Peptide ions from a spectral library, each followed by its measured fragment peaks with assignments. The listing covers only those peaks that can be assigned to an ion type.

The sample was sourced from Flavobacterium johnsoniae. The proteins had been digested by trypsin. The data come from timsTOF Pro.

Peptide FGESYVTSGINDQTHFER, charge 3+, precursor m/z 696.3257
334.143 (146) b3, 403.164 (46) b4-H2O, 451.228 (57) y3, 479.212 (166) internal-ESYV,
556.236 (77) a5, 566.217 (127) b5-H2O, 584.228 (194) b5, 608.786 (280) y10++,
683.298 (113) b6, 690.308 (203) precursor-H2O+++, 800.370 (55) y6-NH3, 833.883 (64) y14++,
853.386 (51) b8-H2O, 1046.481 (113) y8, 1303.594 (473) y11, 1404.660 (999) y12,
1503.719 (602) y13, 1753.807 (281) y15, 1882.861 (185) y16, 1939.883 (806) y17
ID confidence: near certain, 99%

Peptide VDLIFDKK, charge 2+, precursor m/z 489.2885
263.100 (87) internal-FD, 275.204 (324) y2, 328.186 (105) b3, 376.184 (35) internal-IFD,
439.750 (59) y7++, 537.304 (518) y4, 588.344 (215) b5, 632.378 (114) y5-H2O,
650.385 (999) y5, 763.479 (910) y6, 878.499 (699) y7
ID confidence: near certain, 99%

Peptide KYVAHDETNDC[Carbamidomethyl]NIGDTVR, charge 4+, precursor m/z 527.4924
357.677 (88) b6++, 375.236 (75) y3, 423.198 (55) internal-VAHD, 458.728 (57) y8-H2O++,
490.264 (122) y4, 547.282 (999) y5, 578.751 (209) b10-NH3++, 599.334 (43) b5,
660.368 (172) y6, 688.292 (42) y12-H2O++, 757.391 (37) y7-NH3, 774.411 (43) y7,
843.396 (86) b7, 944.457 (115) b8, 1173.507 (446) b10, 1333.570 (77) b11
ID confidence: near certain, 99%